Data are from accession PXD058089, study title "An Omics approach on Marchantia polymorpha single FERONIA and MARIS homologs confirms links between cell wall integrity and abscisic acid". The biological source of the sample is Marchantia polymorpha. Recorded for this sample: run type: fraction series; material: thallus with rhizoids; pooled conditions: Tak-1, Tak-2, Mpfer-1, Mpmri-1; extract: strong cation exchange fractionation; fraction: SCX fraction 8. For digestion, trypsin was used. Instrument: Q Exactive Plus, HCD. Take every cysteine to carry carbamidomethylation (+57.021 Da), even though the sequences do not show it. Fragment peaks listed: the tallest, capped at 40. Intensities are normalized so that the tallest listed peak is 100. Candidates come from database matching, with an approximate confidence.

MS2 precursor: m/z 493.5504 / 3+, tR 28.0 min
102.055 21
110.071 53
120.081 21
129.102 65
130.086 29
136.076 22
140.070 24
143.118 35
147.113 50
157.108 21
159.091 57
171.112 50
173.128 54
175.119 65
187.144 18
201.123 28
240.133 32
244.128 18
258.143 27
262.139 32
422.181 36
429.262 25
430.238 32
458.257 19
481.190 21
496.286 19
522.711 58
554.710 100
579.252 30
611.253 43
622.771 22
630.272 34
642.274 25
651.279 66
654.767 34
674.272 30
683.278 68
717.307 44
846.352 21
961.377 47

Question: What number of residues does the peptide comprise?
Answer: 13 residues in total.

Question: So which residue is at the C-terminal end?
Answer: Arginine [R].

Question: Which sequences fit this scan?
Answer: LGSLM[Oxidation]DESHASCR
Confidence in the match: secure, 99%
Not ruled out: -

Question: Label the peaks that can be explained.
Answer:
- immonium E, 102.055
- immonium H, 110.071
- a_2, 143.118
- y_1-H2O, 157.108
- b_2, 171.112
- int. SL-CO, 173.128
- y_1, 175.119
- int. SL, 201.123
- b_3-H2O, 240.133
- b_3, 258.143
- y_3, 422.181
- y_8^2+, 481.190
- y_9-CH4SO^2+, 522.711
- y_9^2+, 554.710
- y_10-CH4SO^2+, 579.252
- y_10^2+, 611.253
- y_11-CH4SO^2+, 622.771
- y_5, 630.272
- y_12-CH4SO^2+, 651.279
- y_11^2+, 654.767
- y_12-H2O^2+, 674.272
- y_12^2+, 683.278
- y_6, 717.307
- y_7, 846.352
- y_8, 961.377

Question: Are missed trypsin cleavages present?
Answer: Missed sites: 0.

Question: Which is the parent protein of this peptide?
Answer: Galactokinase (AXG93_2062s1390, A0A176VDW8), residues 511 to 523 (shared; other genes: 1).

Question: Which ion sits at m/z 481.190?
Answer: The ion at m/z 481.190 is y_8^2+, corresponding to the last 8 residues (DESHASCR), charge 2+.